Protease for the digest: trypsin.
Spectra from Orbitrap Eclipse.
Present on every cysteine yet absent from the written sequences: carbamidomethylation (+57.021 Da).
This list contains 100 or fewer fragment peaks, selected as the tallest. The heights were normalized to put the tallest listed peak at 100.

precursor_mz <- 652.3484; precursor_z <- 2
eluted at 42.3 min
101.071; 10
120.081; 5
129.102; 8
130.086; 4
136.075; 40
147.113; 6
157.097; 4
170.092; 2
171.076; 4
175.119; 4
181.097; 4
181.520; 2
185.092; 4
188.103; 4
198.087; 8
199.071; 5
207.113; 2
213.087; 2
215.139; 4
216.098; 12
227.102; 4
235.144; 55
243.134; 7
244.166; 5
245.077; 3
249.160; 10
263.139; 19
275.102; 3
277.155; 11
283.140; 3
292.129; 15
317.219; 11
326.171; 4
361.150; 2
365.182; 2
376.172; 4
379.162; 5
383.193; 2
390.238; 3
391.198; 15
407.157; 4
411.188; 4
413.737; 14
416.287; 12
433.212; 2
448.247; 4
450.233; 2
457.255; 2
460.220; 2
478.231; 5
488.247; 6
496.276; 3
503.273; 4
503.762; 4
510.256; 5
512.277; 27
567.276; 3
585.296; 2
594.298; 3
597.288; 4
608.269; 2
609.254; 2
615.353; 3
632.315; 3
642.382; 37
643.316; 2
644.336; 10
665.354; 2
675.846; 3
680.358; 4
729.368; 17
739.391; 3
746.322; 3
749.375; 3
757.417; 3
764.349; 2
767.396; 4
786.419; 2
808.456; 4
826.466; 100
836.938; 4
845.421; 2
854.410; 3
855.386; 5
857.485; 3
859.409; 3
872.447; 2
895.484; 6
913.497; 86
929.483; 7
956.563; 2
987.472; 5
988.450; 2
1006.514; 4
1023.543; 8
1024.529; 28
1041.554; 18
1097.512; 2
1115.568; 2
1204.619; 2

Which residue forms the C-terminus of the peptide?
K = lysine.

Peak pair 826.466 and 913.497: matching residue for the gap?
Difference 87.031, in line with serine (S) (residue mass 87.032).

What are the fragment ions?
| m/z | ion |
|---|---|
| 147.113 | y1 |
| 317.219 | y3 |
| 416.287 | y4 |
| 642.382 | y6 |
| 826.466 | y8 |
| 413.737 | y8^2 |
| 913.497 | y9 |
| 457.255 | y9^2 |
| 1041.554 | y10 |
| 1204.619 | y11 |
| 263.139 | b2 |
| 391.198 | b3 |
| 478.231 | b4 |
| 987.472 | b9 |
| 129.102 | y1-H2O |
| 130.086 | y1-NH3 |
| 808.456 | y8-H2O |
| 895.484 | y9-H2O |
| 448.247 | y9-H2O^2 |
| 1023.543 | y10-H2O |
| 1024.529 | y10-NH3 |
| 512.277 | y10-H2O^2 |
| 594.298 | y11-NH3^2 |
| 460.220 | b4-H2O |
| 235.144 | a2 |
| 450.233 | a4 |
| 157.097 | internal VG |
| 185.092 | internal SP |
| 188.103 | internal QS-CO |
| 198.087 | internal QS-H2O |
| 216.098 | internal QS |
| 227.102 | internal PE |
| 292.129 | internal YQ |
| 326.171 | internal PEV |
| 361.150 | internal YQS-H2O |
| 379.162 | internal YQS |
| 383.193 | internal PEVG |
| 411.188 | internal PSPE |
| 496.276 | internal PEVGL |
| 510.256 | internal PSPEV |
| 567.276 | internal PSPEVG |
| 101.071 | imm Q |
| 136.075 | imm Y |

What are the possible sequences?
{"VYQSPSPEVGLK": "99%"}
Probably co-isolated: KPSNESPDIEIEDEEPK, 3+, precursor 652.64. Ions: y2 244.166, y6 746.322, b8 855.386, y7 859.409, y8 988.450, b10 1097.512